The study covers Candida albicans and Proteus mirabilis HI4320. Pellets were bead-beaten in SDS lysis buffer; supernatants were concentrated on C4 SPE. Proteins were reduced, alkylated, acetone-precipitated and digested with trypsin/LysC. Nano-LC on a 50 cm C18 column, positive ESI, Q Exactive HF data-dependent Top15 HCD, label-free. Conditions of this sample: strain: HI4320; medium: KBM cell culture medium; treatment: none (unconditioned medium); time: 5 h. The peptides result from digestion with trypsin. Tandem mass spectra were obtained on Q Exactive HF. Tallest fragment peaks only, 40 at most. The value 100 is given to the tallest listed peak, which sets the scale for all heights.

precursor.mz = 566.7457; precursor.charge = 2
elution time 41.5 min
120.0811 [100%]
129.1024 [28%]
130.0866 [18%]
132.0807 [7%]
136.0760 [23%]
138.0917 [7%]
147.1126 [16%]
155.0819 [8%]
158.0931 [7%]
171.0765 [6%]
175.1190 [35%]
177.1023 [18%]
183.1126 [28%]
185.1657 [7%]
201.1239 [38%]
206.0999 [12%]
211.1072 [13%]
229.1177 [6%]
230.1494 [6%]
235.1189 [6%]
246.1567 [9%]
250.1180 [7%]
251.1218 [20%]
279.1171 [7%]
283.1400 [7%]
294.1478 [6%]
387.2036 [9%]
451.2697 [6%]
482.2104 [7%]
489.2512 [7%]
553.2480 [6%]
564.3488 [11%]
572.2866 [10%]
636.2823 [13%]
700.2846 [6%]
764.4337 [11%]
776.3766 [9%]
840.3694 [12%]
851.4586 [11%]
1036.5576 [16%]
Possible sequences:
- EVGFM[Oxidation]AGMM[Oxidation]K (confidence 90%)
- EVGFM[Oxidation]AGM[Oxidation]MK (confidence 5%)
Positional isomers that this scan does not fully resolve.
Modifications: oxidation on M5 and oxidation on M9
Bonds covered: 6 of 9
Species: Proteus mirabilis
Residues the ladder does not order: E1-V2, G3-F4, G7-M8
Fragment matches (top candidate):
immonium F 120.0811
y1-H2O 129.1024
y1-NH3 130.0866
y1 147.1126
a2 201.1239
b2-H2O 211.1072
b2 229.1177
y2-CH4SO 230.1494
y2 294.1478
y4 482.2104
y5-CH4SO 489.2512
y5 553.2480
y6-CH4SO 636.2823
y6 700.2846
y8-CH4SO 840.3694